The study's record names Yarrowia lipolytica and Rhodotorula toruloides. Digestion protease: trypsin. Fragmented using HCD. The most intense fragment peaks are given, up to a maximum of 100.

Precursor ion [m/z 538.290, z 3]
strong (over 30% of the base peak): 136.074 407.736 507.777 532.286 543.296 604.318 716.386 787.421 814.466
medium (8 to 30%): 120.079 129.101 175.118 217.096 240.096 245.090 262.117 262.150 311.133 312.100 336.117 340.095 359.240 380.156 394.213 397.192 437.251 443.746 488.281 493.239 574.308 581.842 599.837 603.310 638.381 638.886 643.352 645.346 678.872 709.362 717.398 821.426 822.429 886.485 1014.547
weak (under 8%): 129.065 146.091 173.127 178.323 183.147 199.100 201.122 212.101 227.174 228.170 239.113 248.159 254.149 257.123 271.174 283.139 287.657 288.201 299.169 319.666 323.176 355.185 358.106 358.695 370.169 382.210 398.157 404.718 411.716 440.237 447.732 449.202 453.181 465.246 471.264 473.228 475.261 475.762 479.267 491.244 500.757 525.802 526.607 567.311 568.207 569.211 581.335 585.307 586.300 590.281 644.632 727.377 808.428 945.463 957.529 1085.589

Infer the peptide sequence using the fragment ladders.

The precursor sits at m/z 538.290 with charge 3+, so the neutral mass is 1611.848 Da.

The y ladder begins at 19.018 (water plus a proton) and is read from the C-terminus:
y1 175.118: +156.100 = R
y3 437.251: +262.133 = a gap consistent with V + Y
y4 574.308: +137.057 = H
y5 645.346: +71.038 = A
y6 716.386: +71.040 = A
y7 787.421: +71.035 = A
y8 886.485: +99.064 = V
y9 957.529: +71.044 = A
y10 1014.547: +57.018 = G
y11 1085.589: +71.042 = A
From the end of the y ladder to the whole peptide (MH+): 527.27 = an unassigned stretch

Start at 1.007 (a proton) and follow the b series from the N-terminus:
b2 257.123: +256.116 = a gap consistent with Q + Q
b(n) 727.377: +470.254 = an unassigned stretch

Between the cleavages of b 257.123 and y 1085.589, by the precursor mass: 271.15 = an unassigned stretch

That gives <256.116><271.15>AGAVAAAH<262.133>R; these steps do not settle the rest.

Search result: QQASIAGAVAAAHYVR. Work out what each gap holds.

QQ weighs 256.117, for the gap of 256.116.
ASI weighs 271.153, for the gap of 271.15.
YV weighs 262.132, for the gap of 262.133.
Calculated mass 1611.848 Da; observed 1611.848 Da.

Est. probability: 99%
Assigned peaks:
  129.065 int. AG
  136.074 imm Y
  173.127 int. SI-CO
  175.118 y1
  201.122 int. SI
  239.113 b2-H2O
  240.096 b2-NH3
  257.123 b2
  287.657 y4^2
  299.169 int. AGAV
  311.133 b3-NH3
  323.176 y5^2
  358.695 y6^2
  394.213 y7^2
  437.251 y3
  443.746 y8^2
  479.267 y9^2
  507.777 y10^2
  532.286 precursor-H2O^3
  543.296 y11^2
  574.308 y4
  599.837 y12^2
  643.352 y13^2
  645.346 y5
  678.872 y14^2
  709.362 b8-H2O
  716.386 y6
  727.377 b8
  787.421 y7
  808.428 b9-H2O
  886.485 y8
  957.529 y9
  1014.547 y10
  1085.589 y11